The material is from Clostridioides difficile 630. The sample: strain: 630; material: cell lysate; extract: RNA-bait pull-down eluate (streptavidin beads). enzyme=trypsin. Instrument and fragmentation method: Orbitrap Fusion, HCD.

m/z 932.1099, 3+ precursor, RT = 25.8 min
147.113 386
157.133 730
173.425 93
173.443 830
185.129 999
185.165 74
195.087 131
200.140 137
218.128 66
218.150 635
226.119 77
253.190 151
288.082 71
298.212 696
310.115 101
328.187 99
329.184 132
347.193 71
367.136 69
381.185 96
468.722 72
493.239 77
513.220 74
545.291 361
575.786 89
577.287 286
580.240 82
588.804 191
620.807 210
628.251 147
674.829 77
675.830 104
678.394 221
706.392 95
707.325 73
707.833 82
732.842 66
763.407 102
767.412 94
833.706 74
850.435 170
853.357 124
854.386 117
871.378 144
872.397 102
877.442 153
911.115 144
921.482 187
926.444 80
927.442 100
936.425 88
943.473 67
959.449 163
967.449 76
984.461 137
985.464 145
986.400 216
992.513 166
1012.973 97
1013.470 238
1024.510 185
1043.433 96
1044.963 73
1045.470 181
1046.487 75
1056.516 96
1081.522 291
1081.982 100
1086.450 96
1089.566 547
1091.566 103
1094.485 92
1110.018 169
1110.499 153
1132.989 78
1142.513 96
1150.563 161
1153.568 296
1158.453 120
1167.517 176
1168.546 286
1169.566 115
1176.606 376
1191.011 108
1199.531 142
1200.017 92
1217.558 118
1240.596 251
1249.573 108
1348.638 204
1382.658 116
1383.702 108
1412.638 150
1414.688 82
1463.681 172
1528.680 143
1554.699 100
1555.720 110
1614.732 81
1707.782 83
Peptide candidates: no peptide assigned
Observed mass: 2793.308 Da